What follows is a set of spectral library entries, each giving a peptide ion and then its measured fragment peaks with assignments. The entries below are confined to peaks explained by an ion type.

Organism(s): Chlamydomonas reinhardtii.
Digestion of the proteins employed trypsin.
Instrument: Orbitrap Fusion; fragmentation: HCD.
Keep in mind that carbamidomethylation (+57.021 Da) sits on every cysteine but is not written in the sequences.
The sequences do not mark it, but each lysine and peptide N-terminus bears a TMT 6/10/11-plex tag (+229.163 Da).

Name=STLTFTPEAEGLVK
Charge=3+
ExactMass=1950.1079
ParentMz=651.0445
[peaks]
    peak(120.081, 16.3) imm F
    peak(199.108, 15.6) TP internal
    peak(201.087, 5.4) EA internal
    peak(227.103, 40.7) PE internal
    peak(230.171, 8.9) whole tag
    peak(258.109, 6.0) AEG internal
    peak(298.140, 29.5) PEA internal
    peak(328.151, 3.8) TPE internal
    peak(376.276, 79.2) y1
    peak(399.187, 6.2) TPEA internal
    peak(418.251, 6.9) b2
    peak(427.183, 18.1) PEAE internal
    peak(475.345, 100.0) y2
    peak(484.205, 10.3) PEAEG internal
    peak(531.336, 16.8) b3
    peak(536.317, 12.6) y8++
    peak(588.434, 20.7) y3
    peak(614.373, 15.8) b4-H2O
    peak(632.384, 38.9) b4
    peak(645.451, 71.7) y4
    peak(751.458, 6.0) a5
    peak(756.485, 3.9) y5-H2O
    peak(761.442, 9.4) b5-H2O
    peak(774.495, 25.0) y5
    peak(779.453, 44.2) b5
    peak(845.532, 18.9) y6
    peak(852.505, 8.5) a6
    peak(862.490, 15.3) b6-H2O
    peak(880.501, 88.6) b6
    peak(974.576, 4.8) y7
    peak(1071.628, 11.5) y8
    peak(1106.598, 7.5) b8
Probability: 0.99

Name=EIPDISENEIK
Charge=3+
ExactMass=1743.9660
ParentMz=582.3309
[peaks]
    peak(230.170, 36.1) whole tag
    peak(376.276, 100.0) y1
    peak(472.301, 29.7) b2
    peak(489.360, 57.5) y2
    peak(618.404, 15.3) y3
    peak(684.378, 95.3) b4
    peak(797.464, 26.2) b5
    peak(866.480, 15.6) b6-H2O
    peak(884.503, 18.4) b6
Probability: 0.99

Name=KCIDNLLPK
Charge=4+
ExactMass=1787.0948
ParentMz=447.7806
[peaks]
    peak(230.171, 6.6) whole tag
    peak(237.169, 13.1) y2++
    peak(294.218, 1.0) b1++
    peak(374.234, 4.6) b2++
    peak(376.277, 14.1) y1
    peak(430.776, 3.7) b3++
    peak(473.330, 87.2) y2
    peak(488.290, 41.7) b4++
    peak(536.800, 2.5) b5-NH3++
    peak(545.312, 100.0) b5++
    peak(601.854, 30.0) b6++
Probability: 0.99

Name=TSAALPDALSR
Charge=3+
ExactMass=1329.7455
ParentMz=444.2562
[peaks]
    peak(158.092, 1.8) y1-NH3
    peak(175.119, 6.3) y1
    peak(185.092, 5.1) PD-CO internal
    peak(213.087, 7.7) PD internal
    peak(230.171, 3.3) whole tag
    peak(245.124, 4.1) y2-NH3
    peak(262.151, 3.2) y2
    peak(284.125, 7.5) PDA internal
    peak(320.674, 1.1) y6-H2O++
    peak(329.680, 17.4) y6++
    peak(331.218, 3.1) b1
    peak(358.209, 1.2) y3-NH3
    peak(375.234, 3.9) y3
    peak(397.209, 1.8) ALPD internal
    peak(400.240, 1.1) b2-H2O
    peak(418.251, 7.3) b2
    peak(428.263, 1.3) y4-H2O
    peak(429.249, 1.1) y4-NH3
    peak(446.273, 35.2) y4
    peak(461.293, 7.8) a3
    peak(471.275, 2.5) b3-H2O
    peak(489.288, 47.3) b3
    peak(532.330, 15.0) a4
    peak(543.287, 1.7) y5-H2O
    peak(544.275, 2.1) y5-NH3
    peak(560.325, 100.0) b4
    peak(640.343, 2.2) y6-H2O
    peak(641.328, 3.2) y6-NH3
    peak(645.413, 4.4) a5
    peak(658.353, 56.4) y6
    peak(673.409, 16.3) b5
Probability: 0.99